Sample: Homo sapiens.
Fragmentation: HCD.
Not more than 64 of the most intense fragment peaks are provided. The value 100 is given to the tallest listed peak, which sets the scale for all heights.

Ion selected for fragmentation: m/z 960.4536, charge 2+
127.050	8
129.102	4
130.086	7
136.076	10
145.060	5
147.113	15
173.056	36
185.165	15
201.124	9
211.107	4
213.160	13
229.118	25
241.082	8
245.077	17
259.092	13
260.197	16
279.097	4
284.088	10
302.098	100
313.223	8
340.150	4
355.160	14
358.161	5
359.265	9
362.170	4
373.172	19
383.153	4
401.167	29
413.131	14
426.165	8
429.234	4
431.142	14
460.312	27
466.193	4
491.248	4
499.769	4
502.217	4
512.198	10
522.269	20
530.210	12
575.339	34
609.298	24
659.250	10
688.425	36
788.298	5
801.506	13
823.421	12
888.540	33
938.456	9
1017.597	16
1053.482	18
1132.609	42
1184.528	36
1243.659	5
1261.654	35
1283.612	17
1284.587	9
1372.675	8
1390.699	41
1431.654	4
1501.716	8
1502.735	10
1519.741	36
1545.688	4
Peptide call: GDEVEEEDESILDTVIK
Probability: 99%
Modified residues: none
Calculated monoisotopic mass: 1918.8895 Da
Bonds covered: 14 of 16
From protein: Complexin-1 (CPLX1, O14810)
Residues: 106-122
Neutral mass: 1918.893 Da
Explained peaks:
302.098: b3
1132.609: y10
1390.699: y12
173.056: b2
1519.741: y13
688.425: y6
1261.654: y11
575.339: y5
888.540: y8
401.167: b4
460.312: y4
229.118: internal EV
373.172: a4
245.077: internal DE
260.197: y2
185.165: internal VI-CO
147.113: y1
801.506: y7
213.160: internal VI
259.092: internal EE
530.210: b5
284.088: b3-H2O
512.198: b5-H2O
659.250: b6
201.124: internal SI
359.265: y3
1501.716: y13-H2O
241.082: internal EE-H2O
1372.675: y12-H2O
130.086: y1-NH3
358.161: internal EVE
788.298: b7
145.060: a2
340.150: internal EVE-H2O
383.153: b4-H2O
211.107: internal EV-H2O
502.217: a5
129.102: y1-H2O
429.234: internal SILD